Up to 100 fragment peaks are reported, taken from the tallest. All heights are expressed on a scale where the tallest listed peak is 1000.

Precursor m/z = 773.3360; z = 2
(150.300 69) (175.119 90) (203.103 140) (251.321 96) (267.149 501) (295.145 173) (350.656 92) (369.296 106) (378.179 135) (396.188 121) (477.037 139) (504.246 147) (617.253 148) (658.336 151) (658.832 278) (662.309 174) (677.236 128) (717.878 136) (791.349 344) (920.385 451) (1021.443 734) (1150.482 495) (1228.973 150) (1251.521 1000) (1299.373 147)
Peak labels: 175.12 is y1 +R | 662.31 is y5 | 791.35 is y6 +E | 920.39 is y7 +E | 1021.44 is y8 +T | 1150.48 is y9 +E | 1251.52 is y10 +T | 295.15 is b2 +FF | 396.19 is b3 +T | 617.25 is y10-H2O++ | 378.18 is b3-H2O | 267.15 is a2
Likeliest peptide: FFTETEENNQMR
Reliability: secure
PTMs: none; Precursor error: +0.6 ppm; Intensity explained: 71%; Bond coverage: 7 of 11; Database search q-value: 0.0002; Measured neutral mass: 1544.657 Da; Order not fixed by the main ion series: N8-M11

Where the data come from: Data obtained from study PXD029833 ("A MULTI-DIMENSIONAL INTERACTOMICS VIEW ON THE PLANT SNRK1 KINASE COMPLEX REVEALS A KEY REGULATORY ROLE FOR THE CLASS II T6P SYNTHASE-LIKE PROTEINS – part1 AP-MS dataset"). Species of origin: Arabidopsis thaliana. Enzyme: trypsin.